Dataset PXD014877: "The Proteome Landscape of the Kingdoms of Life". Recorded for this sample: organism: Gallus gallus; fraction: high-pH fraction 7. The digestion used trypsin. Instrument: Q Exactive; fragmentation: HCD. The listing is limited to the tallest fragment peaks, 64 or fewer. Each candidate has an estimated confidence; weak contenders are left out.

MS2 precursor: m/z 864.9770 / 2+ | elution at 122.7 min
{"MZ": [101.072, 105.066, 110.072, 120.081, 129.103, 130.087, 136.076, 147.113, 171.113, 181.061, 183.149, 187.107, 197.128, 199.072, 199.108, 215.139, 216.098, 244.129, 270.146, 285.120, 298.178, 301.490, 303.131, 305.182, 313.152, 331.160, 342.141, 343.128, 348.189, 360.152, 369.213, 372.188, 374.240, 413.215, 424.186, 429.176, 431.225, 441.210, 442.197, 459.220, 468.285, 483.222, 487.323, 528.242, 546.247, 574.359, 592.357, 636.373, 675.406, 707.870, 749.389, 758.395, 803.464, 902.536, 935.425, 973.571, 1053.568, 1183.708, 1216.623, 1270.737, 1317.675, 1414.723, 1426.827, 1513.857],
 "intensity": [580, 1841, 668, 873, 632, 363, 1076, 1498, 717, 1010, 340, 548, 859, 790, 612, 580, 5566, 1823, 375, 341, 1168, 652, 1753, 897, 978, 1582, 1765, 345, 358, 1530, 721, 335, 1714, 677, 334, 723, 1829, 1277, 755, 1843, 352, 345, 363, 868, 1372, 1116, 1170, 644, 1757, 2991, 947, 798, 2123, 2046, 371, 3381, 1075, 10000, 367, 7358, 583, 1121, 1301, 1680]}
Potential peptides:
#1 SQSGVSPIAVQTSINIK, probability 0.99
Modifications: none
Formula: C74H129N21O26
Precursor error: -1.3 ppm
Share of listed intensity explained: 74%
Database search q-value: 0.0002
Protein match: MAP7 domain containing 3 (MAP7D3, A0A8V0YXG0)
Protein positions: 48-64
Observed mass: 1727.939 Da
Order not fixed by the main ion series: S1-Q2, P7-I8, N15-I16
Ions assigned: [(1183.708, "y(11)"), (1270.737, "y(12)"), (216.098, "b(2)"), (973.571, "y(9)"), (803.464, "y(7)"), (902.536, "y(8)"), (459.220, "b(5)"), (431.225, "a(5)"), (244.129, "SGV internal"), (342.141, "b(4)-H2O"), (675.406, "y(6)"), (303.131, "b(3)"), (374.240, "y(3)"), (1513.857, "y(15)"), (331.160, "SGVS internal"), (360.152, "b(4)"), (147.113, "y(1)"), (546.247, "b(6)"), (1426.827, "y(14)"), (441.210, "b(5)-H2O"), (592.357, "y(11)^2"), (298.178, "SPI internal"), (574.359, "y(5)"), (528.242, "b(6)-H2O"), (199.072, "b(2)-NH3"), (442.197, "b(5)-NH3"), (369.213, "SPIA internal"), (171.113, "AV internal"), (129.103, "y(1)-H2O"), (101.072, "Q immonium"), (187.107, "VS internal"), (130.087, "y(1)-NH3"), (487.323, "y(4)"), (343.128, "b(4)-NH3"), (285.120, "b(3)-H2O"), (372.188, "QSGV internal")]